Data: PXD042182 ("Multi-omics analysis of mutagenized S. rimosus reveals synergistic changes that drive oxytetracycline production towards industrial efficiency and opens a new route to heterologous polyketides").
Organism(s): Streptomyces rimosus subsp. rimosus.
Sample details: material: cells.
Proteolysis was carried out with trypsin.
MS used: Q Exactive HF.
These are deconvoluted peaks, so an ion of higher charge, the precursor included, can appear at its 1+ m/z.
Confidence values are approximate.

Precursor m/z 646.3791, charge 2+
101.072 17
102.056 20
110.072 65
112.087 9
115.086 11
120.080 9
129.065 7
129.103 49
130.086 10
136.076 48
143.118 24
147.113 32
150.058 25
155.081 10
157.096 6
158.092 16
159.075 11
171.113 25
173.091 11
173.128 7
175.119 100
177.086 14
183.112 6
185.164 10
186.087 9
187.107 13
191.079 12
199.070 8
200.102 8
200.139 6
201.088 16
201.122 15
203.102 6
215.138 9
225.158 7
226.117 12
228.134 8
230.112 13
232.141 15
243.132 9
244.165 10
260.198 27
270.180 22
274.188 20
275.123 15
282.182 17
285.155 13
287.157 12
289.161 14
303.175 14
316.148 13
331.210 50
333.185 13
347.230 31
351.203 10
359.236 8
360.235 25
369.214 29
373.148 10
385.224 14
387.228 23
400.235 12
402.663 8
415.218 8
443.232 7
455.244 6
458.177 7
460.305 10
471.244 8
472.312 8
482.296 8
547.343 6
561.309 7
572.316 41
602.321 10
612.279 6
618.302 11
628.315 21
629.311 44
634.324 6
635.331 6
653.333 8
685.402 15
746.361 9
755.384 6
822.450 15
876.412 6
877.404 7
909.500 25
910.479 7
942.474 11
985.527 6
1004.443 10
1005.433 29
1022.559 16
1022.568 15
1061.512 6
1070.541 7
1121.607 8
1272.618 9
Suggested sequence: GLVLSHLPDGKR
Match probability: 99%
Modified residues: none; Error: +2.2 ppm; Backbone bonds with an ion: 8 of 11; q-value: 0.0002; Protein's organism: Streptomyces rimosus; Measured neutral mass: 1290.744 Da; Order not fixed by the main ion series: G1-L2, P8-D9, G10-K11
Fragment ions: imm(H) = 110.072; imm(R-NH3) = 112.087; a2 = 143.118; y1-NH3 = 158.092; b2 = 171.113; y1 = 175.119; b3 = 270.180; y3 = 360.235; y8^2 = 455.244; y5 = 572.316; y6 = 685.402; y7 = 822.450; y8 = 909.500; y9 = 1022.568